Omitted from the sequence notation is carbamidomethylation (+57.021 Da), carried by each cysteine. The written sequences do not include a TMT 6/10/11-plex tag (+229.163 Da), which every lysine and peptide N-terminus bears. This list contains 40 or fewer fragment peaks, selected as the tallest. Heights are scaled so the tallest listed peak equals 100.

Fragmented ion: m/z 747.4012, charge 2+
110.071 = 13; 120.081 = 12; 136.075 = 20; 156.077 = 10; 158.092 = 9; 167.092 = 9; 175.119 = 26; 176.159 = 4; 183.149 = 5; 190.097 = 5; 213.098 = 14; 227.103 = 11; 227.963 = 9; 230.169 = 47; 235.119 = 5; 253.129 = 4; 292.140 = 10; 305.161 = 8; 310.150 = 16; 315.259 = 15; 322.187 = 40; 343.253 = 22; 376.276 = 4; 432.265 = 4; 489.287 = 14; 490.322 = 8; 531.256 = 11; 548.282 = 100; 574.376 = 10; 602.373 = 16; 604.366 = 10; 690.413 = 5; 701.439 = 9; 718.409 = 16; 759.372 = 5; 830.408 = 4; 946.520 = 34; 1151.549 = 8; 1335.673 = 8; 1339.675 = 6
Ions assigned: 175.119 -> y1, 322.187 -> y2, 548.282 -> y4, 1151.549 -> y9, 343.253 -> b1, 490.322 -> b2, 604.366 -> b3, 718.409 -> b4, 946.520 -> b6, 158.092 -> y1-NH3, 305.161 -> y2-NH3, 531.256 -> y4-NH3, 759.372 -> y6-NH3, 315.259 -> a1, 690.413 -> a4, 227.103 -> int(PE), 120.081 -> immonium F, 230.169 -> intact tag
Assignment: IFNNIDPEFR
Assignment confidence: confident
PTMs: only the fixed ones
Formula: C66[13C]4H105N16[15N]O19
Theoretical neutral mass: 1492.7877 Da
Precursor mass error: +0.1 ppm
Bonds covered: 7 of 9
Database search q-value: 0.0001
Stretches of unproven order: I5-D6, P7-E8

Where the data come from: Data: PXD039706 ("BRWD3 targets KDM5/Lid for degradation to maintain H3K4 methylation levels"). Sample organism: Drosophila melanogaster. The study asks how the Cul4-DDB1 substrate receptor BRWD3 controls H3K4 methylation in Drosophila. Anti-HA immunoprecipitates from embryos expressing BRWD3-HA and from Oregon-R control embryos (three biological replicates each) were TMT-labelled, pooled and analysed together to find BRWD3 interactors. Sample details: material: embryos; time: 18-24 h after egg laying; extract: anti-HA immunoprecipitation; mixed conditions: BRWD3-HA IP and Oregon-R control IP, 3 replicates each. The peptides result from digestion with trypsin. The peptide ions were fragmented by HCD; the mass spectrometer was Orbitrap Fusion.